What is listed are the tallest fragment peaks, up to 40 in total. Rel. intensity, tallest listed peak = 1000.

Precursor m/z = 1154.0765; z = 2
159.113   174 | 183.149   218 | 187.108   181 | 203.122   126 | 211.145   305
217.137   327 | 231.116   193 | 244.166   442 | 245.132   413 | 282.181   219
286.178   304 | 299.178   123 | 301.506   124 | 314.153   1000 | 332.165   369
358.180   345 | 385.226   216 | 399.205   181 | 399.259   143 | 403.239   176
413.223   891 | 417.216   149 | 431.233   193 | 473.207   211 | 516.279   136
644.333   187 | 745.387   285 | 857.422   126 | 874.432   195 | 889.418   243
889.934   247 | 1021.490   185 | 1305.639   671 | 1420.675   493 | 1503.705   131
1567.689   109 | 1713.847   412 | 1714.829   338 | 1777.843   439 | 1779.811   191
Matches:
* MLSVVPLM[Oxidation]N[Deamidated]GGGLFETGAGGSAPK: near certain
Error: +4.2 ppm
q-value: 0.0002
Identified fragments: 159.113 = SV-CO internal, 183.149 = PL-CO internal, 187.108 = SV internal, 211.145 = PL internal, 217.137 = a(2), 244.166 = y(2), 245.132 = b(2), 286.178 = SVV internal, 314.153 = b(3)-H2O, 332.165 = b(3), 358.180 = PLM[Oxidation] internal, 399.259 = LSVV internal, 403.239 = a(4), 413.223 = b(4)-H2O, 431.233 = b(4), 473.207 = PLM[Oxidation]N[Deamidated] internal, 516.279 = y(6), 644.333 = y(8), 745.387 = y(9), 857.422 = y(19)-CH4SO 2+, 874.432 = y(10), 889.418 = y(19) 2+, 1021.490 = y(11), 1305.639 = y(15), 1420.675 = y(16), 1503.705 = y(17)-CH4SO, 1567.689 = y(17), 1713.847 = y(19)-CH4SO, 1777.843 = y(19)

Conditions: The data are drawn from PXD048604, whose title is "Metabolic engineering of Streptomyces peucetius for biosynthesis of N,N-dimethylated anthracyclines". Organism: Streptomyces peucetius subsp. caesius. Protein cleavage by trypsin. Spectra were acquired by HCD fragmentation; the instrument was Q Exactive HF.